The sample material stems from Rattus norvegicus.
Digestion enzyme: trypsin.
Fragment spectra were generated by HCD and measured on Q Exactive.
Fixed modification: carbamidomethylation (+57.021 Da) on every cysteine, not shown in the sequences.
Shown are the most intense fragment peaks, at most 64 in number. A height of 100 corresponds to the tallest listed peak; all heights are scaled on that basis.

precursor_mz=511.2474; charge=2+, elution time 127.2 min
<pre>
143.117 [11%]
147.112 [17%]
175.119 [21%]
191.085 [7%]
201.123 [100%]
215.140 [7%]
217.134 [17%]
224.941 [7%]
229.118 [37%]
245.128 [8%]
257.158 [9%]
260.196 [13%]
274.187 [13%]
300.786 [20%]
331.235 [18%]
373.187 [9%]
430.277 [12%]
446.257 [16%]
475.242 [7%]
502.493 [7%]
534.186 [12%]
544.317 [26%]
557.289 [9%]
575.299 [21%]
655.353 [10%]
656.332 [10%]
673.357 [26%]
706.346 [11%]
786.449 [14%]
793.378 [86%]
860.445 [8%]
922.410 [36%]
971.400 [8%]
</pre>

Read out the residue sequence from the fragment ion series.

The 2+ precursor at m/z 511.2474 corresponds to a neutral mass of 1020.480 Da.

y series read C-terminus first; origin at water plus a proton (19.018):
y1 147.112: +128.094 = K
y2 260.196: +113.084 = L/I
y3 331.235: +71.039 = A
y4 446.257: +115.022 = D
y5 575.299: +129.042 = E
y6 706.346: +131.047 = M
y7 793.378: +87.032 = S
y8 922.410: +129.032 = E
From the end of the y ladder to the whole peptide (MH+): 99.08 = V

Peptide matched to the spectrum: VESMEDALK, computed mass 1020.480 Da. The masses do not tell L from I, so that choice is not read from the ladders.

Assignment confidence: 99%
Ions assigned:
147.11  y1
260.20  y2
331.24  y3
446.26  y4
575.30  y5
706.35  y6
793.38  y7
922.41  y8
229.12  b2
557.29  y5-H2O
201.12  a2